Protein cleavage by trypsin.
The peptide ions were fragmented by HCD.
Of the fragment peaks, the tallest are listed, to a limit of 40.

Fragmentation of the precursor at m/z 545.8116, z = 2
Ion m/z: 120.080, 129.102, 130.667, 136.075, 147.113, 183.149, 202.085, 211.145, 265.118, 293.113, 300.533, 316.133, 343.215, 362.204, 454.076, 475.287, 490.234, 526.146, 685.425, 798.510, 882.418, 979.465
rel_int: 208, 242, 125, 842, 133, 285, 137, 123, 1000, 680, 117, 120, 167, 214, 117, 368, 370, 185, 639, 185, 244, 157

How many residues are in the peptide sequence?
10 residues long.

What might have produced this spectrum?
YEIPIIGASK
Confidence: confident
Next best: nothing close

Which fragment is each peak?
147.113,y1 +K
362.204,y4 +GAS
475.287,y5 +I
685.425,y7 +PI
343.215,y7++
798.510,y8 +I
293.113,b2 +YE
129.102,y1-H2O
265.118,a2
183.149,internal-IP-CO
211.145,internal-IP
136.075,immonium Y

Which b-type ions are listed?
b2.

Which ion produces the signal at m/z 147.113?
Identity of m/z 147.113: y1 - the last residue (K), charge 1+.

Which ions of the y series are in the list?
y1, y4, y5, y7 and y8.

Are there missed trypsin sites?
It has none.